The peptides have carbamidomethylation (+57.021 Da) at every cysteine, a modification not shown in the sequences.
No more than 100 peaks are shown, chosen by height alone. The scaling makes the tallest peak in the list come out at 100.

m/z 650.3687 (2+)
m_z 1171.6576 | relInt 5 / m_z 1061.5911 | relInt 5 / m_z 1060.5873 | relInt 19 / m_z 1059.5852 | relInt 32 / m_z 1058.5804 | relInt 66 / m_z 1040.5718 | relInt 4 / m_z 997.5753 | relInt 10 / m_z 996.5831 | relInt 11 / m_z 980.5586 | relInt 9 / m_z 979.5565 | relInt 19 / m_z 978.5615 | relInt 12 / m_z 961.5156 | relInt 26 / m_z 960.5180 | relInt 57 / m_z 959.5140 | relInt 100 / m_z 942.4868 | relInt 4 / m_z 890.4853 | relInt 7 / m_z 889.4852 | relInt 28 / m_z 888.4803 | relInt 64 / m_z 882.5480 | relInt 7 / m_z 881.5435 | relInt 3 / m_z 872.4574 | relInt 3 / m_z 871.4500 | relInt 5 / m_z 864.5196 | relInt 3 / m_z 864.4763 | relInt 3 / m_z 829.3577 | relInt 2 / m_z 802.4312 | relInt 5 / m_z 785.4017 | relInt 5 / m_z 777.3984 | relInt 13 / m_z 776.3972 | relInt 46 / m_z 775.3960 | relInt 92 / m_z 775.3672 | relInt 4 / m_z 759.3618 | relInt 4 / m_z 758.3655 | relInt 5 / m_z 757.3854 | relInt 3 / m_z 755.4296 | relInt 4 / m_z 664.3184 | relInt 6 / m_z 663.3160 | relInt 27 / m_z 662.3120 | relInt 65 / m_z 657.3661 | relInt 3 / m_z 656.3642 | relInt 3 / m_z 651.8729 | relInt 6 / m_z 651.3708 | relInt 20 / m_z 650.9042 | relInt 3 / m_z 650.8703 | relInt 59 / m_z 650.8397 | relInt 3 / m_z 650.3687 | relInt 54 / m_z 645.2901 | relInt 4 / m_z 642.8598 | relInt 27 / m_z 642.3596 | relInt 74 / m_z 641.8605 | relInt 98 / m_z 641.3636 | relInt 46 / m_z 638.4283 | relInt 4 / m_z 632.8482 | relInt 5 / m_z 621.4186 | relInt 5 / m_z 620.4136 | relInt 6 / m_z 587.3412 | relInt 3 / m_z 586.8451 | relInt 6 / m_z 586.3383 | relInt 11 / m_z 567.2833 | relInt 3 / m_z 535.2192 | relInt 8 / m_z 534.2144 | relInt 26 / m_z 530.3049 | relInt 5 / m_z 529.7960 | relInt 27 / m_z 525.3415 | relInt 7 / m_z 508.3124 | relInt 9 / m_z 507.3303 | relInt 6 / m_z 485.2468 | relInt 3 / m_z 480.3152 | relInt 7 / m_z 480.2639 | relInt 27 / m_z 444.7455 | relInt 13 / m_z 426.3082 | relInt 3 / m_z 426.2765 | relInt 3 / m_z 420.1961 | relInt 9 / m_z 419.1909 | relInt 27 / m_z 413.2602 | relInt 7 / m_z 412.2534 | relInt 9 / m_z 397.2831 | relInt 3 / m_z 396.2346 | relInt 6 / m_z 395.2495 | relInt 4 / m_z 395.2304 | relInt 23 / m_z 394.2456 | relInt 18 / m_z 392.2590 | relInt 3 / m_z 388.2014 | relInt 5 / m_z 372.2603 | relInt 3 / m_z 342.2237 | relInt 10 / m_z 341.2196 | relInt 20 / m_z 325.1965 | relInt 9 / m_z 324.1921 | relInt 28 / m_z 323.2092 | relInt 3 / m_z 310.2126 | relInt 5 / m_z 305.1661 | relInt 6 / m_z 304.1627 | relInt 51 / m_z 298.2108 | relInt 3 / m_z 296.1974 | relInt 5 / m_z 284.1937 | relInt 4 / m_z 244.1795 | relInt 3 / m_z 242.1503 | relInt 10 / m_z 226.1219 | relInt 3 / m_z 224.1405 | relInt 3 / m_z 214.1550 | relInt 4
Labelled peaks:
214.1550	a2
224.1405	b2-18
242.1503	b2
298.2108	internal ALL
304.1627	y2
305.1661	y2 M+1
323.2092	b3-18
324.1921	b3-17
325.1965	b3-17 M+1
341.2196	b3
342.2237	b3 M+1
388.2014	y6^2
394.2456	b4-18
395.2304	b4-17
395.2495	b4-18 M+1
396.2346	b4-17 M+1
397.2831	internal LVAL
412.2534	b4
419.1909	y3
420.1961	y3 M+1
426.3082	internal ALLK
444.7455	y7^2
480.2639	y8^2
507.3303	b5-18
508.3124	b5-17
525.3415	b5
529.7960	y9^2
534.2144	y4
535.2192	y4 M+1
586.3383	y10^2
586.8451	y10^2 M+1
587.3412	y10^2 M+2
620.4136	b6-18
621.4186	b6-18 M+1
638.4283	b6
641.3636	p-18^2
641.8605	p-17^2
642.3596	p-17^2 M+1
642.8598	p-17^2 M+2
645.2901	y5-17
650.3687	p^2
650.8703	p^2 M+1
651.3708	p^2 M+2
651.8729	p^2 M+3
662.3120	y5
663.3160	y5 M+1
664.3184	y5 M+2
757.3854	y6-18
758.3655	y6-17
775.3960	y6
776.3972	y6 M+1
777.3984	y6 M+2
864.5196	b8-17
871.4500	y7-17
872.4574	y7-17 M+1
881.5435	b8
888.4803	y7
889.4852	y7 M+1
890.4853	y7 M+2
942.4868	y8-17
959.5140	y8
960.5180	y8 M+1
961.5156	y8 M+2
978.5615	b9-18
979.5565	b9-17
980.5586	b9-17 M+1
996.5831	b9
1040.5718	y9-18
1058.5804	y9
1059.5852	y9 M+1
1060.5873	y9 M+2
1061.5911	y9 M+3
1171.6576	y10
Call: QLVALLKDDER
Match confidence: 0.99
PTMs: none
Bond coverage: 9 of 10
Measured neutral mass: 1298.723 Da
Order not shown by the fragments: E10-R11

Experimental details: Sample species: Adineta vaga. The sample: material: whole animal soluble protein extract. Digestion protease: trypsin. What were the spectra measured on? timsTOF Pro.